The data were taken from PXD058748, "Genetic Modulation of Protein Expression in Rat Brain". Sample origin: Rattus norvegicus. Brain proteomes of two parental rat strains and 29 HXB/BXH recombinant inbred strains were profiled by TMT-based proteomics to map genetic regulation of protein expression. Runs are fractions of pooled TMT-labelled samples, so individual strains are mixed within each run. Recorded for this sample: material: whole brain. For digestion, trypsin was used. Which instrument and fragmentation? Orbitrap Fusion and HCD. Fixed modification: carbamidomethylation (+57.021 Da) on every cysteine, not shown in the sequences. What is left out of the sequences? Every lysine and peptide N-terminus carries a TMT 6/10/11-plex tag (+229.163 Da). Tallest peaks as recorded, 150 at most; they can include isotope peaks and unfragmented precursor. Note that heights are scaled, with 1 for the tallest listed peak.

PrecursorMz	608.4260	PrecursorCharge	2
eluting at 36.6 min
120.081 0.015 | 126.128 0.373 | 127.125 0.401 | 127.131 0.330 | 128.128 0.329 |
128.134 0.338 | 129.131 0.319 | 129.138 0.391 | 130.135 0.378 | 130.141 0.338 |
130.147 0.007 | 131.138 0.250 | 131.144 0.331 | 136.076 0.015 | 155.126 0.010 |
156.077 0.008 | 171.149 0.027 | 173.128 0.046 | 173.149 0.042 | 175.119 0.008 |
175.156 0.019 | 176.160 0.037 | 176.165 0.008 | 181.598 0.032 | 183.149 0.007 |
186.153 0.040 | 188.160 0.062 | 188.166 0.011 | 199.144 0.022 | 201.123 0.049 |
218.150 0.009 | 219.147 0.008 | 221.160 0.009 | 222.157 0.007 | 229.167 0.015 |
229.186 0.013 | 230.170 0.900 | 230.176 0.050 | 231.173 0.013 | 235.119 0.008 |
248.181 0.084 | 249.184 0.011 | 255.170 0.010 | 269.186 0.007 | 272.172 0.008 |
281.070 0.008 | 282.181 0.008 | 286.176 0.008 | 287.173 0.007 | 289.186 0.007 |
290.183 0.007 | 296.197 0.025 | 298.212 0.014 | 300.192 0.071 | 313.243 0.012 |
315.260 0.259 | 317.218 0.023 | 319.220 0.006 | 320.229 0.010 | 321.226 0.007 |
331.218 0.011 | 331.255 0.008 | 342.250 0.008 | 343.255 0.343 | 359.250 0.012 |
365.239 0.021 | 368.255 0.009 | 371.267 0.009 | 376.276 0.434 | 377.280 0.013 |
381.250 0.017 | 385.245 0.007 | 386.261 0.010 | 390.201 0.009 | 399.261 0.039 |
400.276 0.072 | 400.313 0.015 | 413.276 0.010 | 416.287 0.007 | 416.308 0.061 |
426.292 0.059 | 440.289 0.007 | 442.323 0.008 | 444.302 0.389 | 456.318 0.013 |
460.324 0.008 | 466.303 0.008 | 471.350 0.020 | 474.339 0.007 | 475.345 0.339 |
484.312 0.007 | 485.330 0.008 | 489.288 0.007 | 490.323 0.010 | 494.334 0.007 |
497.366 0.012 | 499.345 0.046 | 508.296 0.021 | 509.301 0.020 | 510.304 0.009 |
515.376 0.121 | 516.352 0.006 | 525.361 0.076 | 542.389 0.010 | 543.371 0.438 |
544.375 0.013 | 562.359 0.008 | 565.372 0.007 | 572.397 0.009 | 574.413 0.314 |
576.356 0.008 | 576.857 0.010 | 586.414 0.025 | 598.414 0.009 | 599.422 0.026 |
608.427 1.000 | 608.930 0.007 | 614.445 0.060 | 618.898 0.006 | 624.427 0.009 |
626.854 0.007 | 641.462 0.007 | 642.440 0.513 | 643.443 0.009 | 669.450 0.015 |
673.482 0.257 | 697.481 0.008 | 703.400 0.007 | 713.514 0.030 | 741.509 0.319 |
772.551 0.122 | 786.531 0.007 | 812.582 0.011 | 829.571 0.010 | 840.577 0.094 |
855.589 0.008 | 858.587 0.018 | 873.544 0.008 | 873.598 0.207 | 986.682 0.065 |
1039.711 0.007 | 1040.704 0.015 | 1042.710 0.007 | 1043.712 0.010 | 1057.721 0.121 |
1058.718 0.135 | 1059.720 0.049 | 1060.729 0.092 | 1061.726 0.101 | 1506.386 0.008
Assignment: LTVVVVK
Confidence in the match: 99%
Other possibilities: none found
Modifications: only the fixed ones; Chemical formula: C52[13C]8H108N10[15N]2O13; Precursor mass error: +0.5 ppm; Share of listed intensity explained: 85%; Protein match: Synaptotagmin-12 (Syt12, P97610); Protein positions: 300-306; Neutral mass: 1214.837 Da; Order not shown by the fragments: none
Peak identities:
- y1, 376.276
- y2, 475.345
- y3, 574.413
- y4, 673.482
- y5, 772.551
- y6, 873.598
- b1, 343.255
- b2, 444.302
- b3, 543.371
- b4, 642.440
- b5, 741.509
- b6, 840.577
- y1-17, 359.250
- y6-18, 855.589
- b2-18, 426.292
- b3-18, 525.361
- b4-18, 624.427
- a1, 315.260
- a2, 416.308
- a3, 515.376
- a4, 614.445
- a5, 713.514
- a6, 812.582
- precursor-18^2, 599.422
- precursor^2, 608.427
- internal VV-28, 171.149
- internal TV-28, 173.128
- internal VV, 199.144
- internal TV, 201.123
- internal TVV-18, 282.181
- internal VVV, 298.212
- internal TVV, 300.192
- internal TVVV, 399.261
- cleaved tag, 230.170
- reporter ion, 126.128
- reporter ion, 127.125
- reporter ion, 127.131
- reporter ion, 128.128
- reporter ion, 128.134
- reporter ion, 129.131
- reporter ion, 129.138
- reporter ion, 130.135
- reporter ion, 130.141
- reporter ion, 130.147
- reporter ion, 131.138
- reporter ion, 131.144
- cleaved tag 13C, 231.173
- y1 13C, 377.280
- b3 13C, 544.375
- precursor^2 13C, 608.930
- b4 13C, 643.443